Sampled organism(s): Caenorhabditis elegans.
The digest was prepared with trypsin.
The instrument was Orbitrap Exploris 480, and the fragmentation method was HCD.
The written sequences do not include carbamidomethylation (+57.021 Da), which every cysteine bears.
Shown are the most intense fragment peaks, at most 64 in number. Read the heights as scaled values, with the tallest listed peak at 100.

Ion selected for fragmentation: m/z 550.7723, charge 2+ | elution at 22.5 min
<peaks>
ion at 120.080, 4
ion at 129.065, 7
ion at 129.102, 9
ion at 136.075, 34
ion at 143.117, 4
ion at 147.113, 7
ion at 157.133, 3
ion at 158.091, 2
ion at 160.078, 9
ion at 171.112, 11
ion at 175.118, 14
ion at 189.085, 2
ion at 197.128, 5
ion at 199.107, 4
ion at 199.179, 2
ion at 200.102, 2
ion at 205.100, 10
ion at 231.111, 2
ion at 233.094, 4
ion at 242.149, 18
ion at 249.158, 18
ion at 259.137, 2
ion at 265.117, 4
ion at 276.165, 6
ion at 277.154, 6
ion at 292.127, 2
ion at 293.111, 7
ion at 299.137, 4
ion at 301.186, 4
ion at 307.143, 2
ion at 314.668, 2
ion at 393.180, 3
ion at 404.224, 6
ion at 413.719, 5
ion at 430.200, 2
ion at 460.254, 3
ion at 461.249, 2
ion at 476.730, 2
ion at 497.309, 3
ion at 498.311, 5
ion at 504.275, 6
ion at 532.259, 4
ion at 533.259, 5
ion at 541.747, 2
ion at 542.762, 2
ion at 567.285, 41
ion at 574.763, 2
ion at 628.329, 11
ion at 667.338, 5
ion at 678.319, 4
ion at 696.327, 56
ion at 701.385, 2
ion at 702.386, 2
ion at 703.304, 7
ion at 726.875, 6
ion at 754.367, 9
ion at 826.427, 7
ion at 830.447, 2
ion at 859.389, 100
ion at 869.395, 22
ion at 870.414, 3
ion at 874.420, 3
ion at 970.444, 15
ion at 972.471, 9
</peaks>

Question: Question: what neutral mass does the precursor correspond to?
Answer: The neutral mass is 1099.530 Da, from (m/z − 1.00728) × 2.

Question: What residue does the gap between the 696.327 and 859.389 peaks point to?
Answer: Subtraction gives 163.062, which matches the residue mass of tyrosine (Y) (163.063).

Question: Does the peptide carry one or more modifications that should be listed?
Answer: None to report.

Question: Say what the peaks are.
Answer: 129.07 -> b2, 136.08 -> Imm-Y, 158.09 -> y1-NH3, 175.12 -> y1, 242.15 -> b3, 249.16 -> int IY-CO, 259.14 -> y2-NH3, 265.12 -> int YE-CO, 276.17 -> y2, 277.15 -> int IY, 292.13 -> int YQ, 293.11 -> int YE, 404.22 -> y3, 430.20 -> y6++, 567.29 -> y4, 678.32 -> y5-H2O, 696.33 -> y5, 859.39 -> y6, 972.47 -> y7

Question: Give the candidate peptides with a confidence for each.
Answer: GAIYEYQTR (very strong)

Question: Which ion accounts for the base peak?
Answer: The ion observed at m/z 859.389 is y6. It represents the last 6 residues (YEYQTR), charge 1+.

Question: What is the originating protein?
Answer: Dynein heavy chain, cytoplasmic (dhc-1, Q19020), residues 581 to 589.

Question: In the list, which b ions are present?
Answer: b2 and b3.